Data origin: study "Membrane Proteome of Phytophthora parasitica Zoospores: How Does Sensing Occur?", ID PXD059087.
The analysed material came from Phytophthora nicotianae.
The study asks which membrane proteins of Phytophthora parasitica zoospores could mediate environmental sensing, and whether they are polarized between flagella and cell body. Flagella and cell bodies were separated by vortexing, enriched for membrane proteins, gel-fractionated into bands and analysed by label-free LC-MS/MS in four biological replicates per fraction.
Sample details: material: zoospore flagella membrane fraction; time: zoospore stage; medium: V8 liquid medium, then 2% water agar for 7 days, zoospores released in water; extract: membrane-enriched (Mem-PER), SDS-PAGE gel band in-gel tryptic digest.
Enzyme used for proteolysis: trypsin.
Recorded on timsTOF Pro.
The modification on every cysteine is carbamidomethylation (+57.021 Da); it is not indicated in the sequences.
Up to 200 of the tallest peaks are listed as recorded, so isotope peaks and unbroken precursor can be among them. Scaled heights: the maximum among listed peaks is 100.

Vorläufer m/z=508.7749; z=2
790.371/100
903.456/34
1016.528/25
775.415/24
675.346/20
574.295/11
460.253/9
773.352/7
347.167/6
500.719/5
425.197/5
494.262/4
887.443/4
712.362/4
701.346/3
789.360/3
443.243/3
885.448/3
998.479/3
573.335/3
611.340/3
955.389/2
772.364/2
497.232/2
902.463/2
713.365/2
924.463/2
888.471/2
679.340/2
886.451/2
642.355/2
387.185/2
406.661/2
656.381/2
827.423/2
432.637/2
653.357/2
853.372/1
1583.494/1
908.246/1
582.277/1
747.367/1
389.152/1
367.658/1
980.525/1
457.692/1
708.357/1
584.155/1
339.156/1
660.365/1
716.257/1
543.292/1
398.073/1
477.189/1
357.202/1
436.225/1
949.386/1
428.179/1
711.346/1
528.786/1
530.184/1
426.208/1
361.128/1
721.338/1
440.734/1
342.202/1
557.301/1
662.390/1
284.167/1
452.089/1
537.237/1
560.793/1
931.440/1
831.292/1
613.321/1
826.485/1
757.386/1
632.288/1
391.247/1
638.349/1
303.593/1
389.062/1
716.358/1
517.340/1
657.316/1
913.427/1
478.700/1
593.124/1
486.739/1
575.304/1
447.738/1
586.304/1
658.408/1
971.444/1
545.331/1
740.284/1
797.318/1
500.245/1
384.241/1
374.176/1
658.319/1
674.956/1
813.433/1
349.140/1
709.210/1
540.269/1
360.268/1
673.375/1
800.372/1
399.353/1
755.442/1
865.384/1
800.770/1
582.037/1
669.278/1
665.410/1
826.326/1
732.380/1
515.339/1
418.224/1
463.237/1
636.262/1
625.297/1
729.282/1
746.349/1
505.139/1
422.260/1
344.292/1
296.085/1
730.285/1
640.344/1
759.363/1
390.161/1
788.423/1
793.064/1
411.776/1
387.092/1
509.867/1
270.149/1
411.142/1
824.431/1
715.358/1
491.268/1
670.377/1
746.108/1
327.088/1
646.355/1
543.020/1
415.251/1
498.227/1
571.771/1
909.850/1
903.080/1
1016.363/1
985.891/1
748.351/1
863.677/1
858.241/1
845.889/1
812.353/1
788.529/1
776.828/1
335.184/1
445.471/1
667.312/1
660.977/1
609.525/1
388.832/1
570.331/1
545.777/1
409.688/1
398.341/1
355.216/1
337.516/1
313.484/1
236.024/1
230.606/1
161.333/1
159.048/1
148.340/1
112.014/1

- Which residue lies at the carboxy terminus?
  R, arginine.

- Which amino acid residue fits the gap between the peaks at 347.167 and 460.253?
  Taking the difference yields 113.086, in agreement with leucine or isoleucine (L/I), residue mass 113.084.

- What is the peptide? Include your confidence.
  1) ILN(deam)TNIDGR (prob. 0.99)

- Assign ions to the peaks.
  b3 = 342.202, y3 = 347.167, b4 = 443.243, y4 = 460.253, b5-NH3 = 540.269, b5 = 557.301, y5 = 574.295, b6-NH3 = 653.357, b6 = 670.377, y6 = 675.346, y7-H2O = 772.364, y7-NH3 = 773.352, y7 = 790.371, b8-H2O = 824.431, y8-H2O = 885.448, y8-H2O M+1 = 886.451, y8 = 903.456

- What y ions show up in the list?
  y3, y4, y5, y6, y7 and y8.

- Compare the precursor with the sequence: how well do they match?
  The deviation from the calculated m/z of 508.7722 is +5.3 ppm.